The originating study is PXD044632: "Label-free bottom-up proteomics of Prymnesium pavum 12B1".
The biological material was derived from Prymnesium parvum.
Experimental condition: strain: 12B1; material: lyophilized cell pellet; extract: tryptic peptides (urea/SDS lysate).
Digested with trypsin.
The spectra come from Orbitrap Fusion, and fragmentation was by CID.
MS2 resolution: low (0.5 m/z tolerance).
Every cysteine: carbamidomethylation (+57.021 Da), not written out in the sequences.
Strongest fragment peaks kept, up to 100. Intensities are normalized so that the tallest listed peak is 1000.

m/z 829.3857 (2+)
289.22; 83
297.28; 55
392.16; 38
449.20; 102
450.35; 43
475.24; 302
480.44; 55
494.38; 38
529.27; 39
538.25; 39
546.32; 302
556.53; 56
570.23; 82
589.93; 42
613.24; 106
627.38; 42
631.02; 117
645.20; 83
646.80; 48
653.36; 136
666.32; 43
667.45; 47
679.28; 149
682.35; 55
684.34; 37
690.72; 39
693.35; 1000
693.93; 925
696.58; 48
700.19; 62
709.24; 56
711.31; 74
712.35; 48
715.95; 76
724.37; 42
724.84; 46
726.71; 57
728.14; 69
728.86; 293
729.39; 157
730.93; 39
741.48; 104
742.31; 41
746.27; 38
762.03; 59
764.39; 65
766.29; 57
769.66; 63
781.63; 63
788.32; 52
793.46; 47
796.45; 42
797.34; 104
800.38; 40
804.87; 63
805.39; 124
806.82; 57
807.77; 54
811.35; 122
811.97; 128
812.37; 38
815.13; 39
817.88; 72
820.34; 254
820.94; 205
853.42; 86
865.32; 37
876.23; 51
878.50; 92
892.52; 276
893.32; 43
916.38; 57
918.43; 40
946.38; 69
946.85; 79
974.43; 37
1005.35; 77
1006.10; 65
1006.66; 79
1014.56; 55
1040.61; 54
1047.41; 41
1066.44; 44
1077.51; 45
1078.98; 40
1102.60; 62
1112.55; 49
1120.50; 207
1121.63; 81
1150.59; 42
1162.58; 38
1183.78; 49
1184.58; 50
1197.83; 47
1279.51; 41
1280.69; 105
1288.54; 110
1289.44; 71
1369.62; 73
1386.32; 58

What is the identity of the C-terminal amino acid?
Arginine (R).

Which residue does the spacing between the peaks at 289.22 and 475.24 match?
It works out to 186.02, which fits tryptophan (W) (residue mass 186.08).

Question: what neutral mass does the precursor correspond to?
(m/z − 1.00728) × 2 = 1656.757 Da.

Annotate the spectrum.
289.22 = y2+, 475.24 = y3+, 546.32 = y4+, 805.39 = y6+, 892.52 = y7+, 1120.50 = y9+, 1288.54 = y11+, 693.35 = y12++, 728.86 = y13++, 538.25 = b6+, 653.36 = b7+, 766.29 = b8+, 853.42 = b9+, 1112.55 = b11+, 1369.62 = b13+, 529.27 = y4-NH3+, 627.38 = y5-H2O+, 788.32 = y6-NH3+, 1102.60 = y9-H2O+, 449.20 = b5-H2O+, 645.20 = y5+ or y11++, 820.34 = parent-H2O++, 1121.63 = y9+ isotope, 1289.44 = y11+ isotope

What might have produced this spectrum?
  SNAPPADISCVAWNR (0.99)